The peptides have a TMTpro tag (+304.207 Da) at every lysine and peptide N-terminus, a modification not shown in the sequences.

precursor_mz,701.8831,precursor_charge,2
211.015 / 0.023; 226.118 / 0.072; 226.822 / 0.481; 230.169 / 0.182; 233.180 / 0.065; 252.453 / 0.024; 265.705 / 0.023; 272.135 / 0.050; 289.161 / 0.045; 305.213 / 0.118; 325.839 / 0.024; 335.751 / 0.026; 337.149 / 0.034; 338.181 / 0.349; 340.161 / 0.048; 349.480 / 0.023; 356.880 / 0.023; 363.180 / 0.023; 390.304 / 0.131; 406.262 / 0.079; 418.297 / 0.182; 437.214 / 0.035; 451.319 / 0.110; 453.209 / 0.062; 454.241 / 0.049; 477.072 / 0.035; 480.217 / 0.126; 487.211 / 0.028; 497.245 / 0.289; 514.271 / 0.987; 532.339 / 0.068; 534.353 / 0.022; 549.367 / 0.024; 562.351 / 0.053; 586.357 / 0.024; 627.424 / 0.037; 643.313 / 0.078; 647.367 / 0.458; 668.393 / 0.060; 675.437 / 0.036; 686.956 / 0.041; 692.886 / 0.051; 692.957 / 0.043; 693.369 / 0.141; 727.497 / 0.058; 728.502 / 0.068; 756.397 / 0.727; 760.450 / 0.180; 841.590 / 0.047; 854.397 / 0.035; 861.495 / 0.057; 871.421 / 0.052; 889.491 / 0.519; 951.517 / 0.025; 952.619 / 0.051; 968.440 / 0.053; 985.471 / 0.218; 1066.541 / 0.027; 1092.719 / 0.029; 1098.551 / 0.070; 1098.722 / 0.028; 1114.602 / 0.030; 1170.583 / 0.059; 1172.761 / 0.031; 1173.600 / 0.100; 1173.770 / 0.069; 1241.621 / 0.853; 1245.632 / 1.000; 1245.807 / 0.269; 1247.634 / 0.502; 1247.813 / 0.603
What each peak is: 289.16 (y2), 514.27 (y4), 643.31 (y5), 756.40 (y6), 871.42 (y7), 985.47 (y8), 418.30 (b1), 532.34 (b2), 647.37 (b3), 760.45 (b4), 889.49 (b5), 1114.60 (b7), 272.14 (y2-NH3), 497.25 (y4-NH3), 854.40 (y7-NH3), 968.44 (y8-NH3), 390.30 (a1), 861.50 (a5), 693.37 (precursor-NH3²⁺), 226.12 (int. PQ), 340.16 (int. PQN), 305.21 (cleaved tag)
Interpretation: INDIEPQNR
Certainty: 0.99
Also possible: none
Mods: only the fixed ones; Molecular formula: C53[13C]7H100N16[15N]2O20; Calculated mass: 1401.7537 Da; Precursor error: -1.4 ppm; Intensity explained: 43%; Backbone bonds with an ion: 6 of 8; Source protein: ABC-type maltose transport, ATP binding protein (malK, Q6MNM2); Protein positions: 67-75; Observed mass: 1401.752 Da; Residues the ladder does not order: P6-Q7, N8-R9

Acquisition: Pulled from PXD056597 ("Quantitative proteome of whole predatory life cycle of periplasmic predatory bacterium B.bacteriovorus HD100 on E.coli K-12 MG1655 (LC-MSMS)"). The biological source of the sample is Bdellovibrio bacteriovorus HD100. The sample: strain: HD100 and K-12 MG1655; material: cell pellet; genotype: wild type; medium: Ca/HEPES buffer. Enzyme: trypsin. Tandem mass spectra were obtained on Orbitrap Fusion Lumos.